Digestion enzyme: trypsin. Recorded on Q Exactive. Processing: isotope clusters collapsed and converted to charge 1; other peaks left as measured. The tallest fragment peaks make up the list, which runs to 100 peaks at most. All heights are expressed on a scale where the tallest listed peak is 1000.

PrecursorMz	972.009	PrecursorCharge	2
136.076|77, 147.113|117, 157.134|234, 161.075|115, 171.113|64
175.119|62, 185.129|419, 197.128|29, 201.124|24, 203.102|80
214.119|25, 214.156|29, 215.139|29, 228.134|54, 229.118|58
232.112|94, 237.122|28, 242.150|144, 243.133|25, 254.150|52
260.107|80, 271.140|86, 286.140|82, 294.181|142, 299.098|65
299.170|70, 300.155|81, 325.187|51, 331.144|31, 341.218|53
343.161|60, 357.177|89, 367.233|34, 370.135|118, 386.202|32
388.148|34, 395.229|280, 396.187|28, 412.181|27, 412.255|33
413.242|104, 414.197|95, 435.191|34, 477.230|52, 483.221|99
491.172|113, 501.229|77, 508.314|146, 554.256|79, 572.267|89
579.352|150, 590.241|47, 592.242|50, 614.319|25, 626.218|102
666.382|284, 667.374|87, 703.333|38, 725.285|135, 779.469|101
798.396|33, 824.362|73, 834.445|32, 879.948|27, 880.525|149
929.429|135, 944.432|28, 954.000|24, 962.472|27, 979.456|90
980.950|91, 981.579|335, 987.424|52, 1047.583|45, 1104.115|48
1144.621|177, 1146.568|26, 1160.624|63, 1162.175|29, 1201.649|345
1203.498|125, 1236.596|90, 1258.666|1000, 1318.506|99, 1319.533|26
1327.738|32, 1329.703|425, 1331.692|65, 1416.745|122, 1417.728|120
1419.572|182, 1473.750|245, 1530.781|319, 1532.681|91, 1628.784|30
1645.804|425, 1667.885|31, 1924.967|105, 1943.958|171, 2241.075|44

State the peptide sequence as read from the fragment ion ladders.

From precursor m/z 972.009 and charge 2+, the neutral mass comes to 1942.003 Da.

The y ions, taken from the C-terminus, build up from water plus a proton (19.018):
y1 147.113: +128.095 = K
y2 294.181: +147.068 = F
y3 395.229: +101.048 = T
y4 508.314: +113.085 = L/I
y5 579.352: +71.038 = A
y6 666.382: +87.030 = S
y7 779.469: +113.087 = L/I
y8 880.525: +101.056 = T
y9 981.579: +101.054 = T
y11 1201.649: +220.070 = perhaps G + Y (order unknown)
y12 1258.666: +57.017 = G
y13 1329.703: +71.037 = A
y14 1416.745: +87.042 = S
y15 1473.750: +57.005 = G
y16 1530.781: +57.031 = G
y17 1645.804: +115.023 = D
From: last y ion; to: whole peptide (MH+); difference: 297.21 = residues not identified by this step

From a start of one proton (1.007), the b ions read from the N-terminal end:
b2 185.129: +184.122 = perhaps A + L/I (order unknown)
b4 413.242: +228.113 = perhaps D + L/I, or E + V, or M + P (order unknown)
b? 614.319: +201.077 = perhaps N + S (order unknown)
b? 962.472: +348.153 = residues not identified by this step

b 185.129 plus y 1645.804 differs from the neutral mass plus two protons by 113.09 = L/I

Combined: (184.122 Da)LDGGSAG(220.070 Da)TTLSALTFK. These steps give only the mass of each gap. Any L could be I.

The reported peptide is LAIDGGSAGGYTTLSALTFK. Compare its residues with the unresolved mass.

184.122: LA, 184.121 by calculation
220.070: GY, 220.085 by calculation
The peptide's calculated mass is 1942.005 Da.

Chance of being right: 0.99
Annotated peaks:
136.076	immonium Y
147.113	y1
157.134	a2
185.129	b2
197.128	internal TL-H2O
201.124	internal LS
203.102	internal TT
215.139	internal TL
229.118	internal ID
286.140	internal IDG
294.181	y2
300.155	internal AID
343.161	internal IDGG
357.177	internal AIDG
395.229	y3
413.242	b4
508.314	y4
579.352	y5
614.319	b7
666.382	y6
779.469	y7
879.948	y18^2
880.525	y8
962.472	b11
981.579	y9
1144.621	y10
1201.649	y11
1258.666	y12
1329.703	y13
1416.745	y14
1473.750	y15
1530.781	y16
1628.784	y17-NH3
1645.804	y17